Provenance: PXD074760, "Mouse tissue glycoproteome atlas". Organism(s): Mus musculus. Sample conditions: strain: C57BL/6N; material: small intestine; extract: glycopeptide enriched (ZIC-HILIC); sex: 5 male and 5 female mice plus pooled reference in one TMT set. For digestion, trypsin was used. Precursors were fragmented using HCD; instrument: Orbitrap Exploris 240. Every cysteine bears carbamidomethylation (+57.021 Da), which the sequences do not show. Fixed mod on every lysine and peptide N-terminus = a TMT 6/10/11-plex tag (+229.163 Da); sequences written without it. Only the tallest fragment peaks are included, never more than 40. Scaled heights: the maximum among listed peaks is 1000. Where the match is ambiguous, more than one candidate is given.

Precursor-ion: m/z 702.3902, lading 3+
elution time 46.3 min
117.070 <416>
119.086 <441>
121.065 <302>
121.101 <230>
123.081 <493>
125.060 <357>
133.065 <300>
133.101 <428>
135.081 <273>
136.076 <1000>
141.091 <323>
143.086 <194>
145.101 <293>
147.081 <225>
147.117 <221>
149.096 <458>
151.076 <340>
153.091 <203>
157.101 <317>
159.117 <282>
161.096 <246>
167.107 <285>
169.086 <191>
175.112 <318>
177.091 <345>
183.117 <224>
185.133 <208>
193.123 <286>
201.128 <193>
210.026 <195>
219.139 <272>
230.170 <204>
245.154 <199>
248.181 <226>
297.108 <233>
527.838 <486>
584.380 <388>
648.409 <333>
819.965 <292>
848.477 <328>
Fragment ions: y2 +YD (297.108), b6^2 (527.838), b7^2 +I (584.380), b8^2 +Q (648.409), b11^2 +NND (819.965), b12^2 +G (848.477), imm(Y) (136.076), tag ion (230.170)
Possible identities:
  IKPEGAIQNNDGLYD, probability 80%
  something unlisted, probability 20%
Neutral mass: 2104.149 Da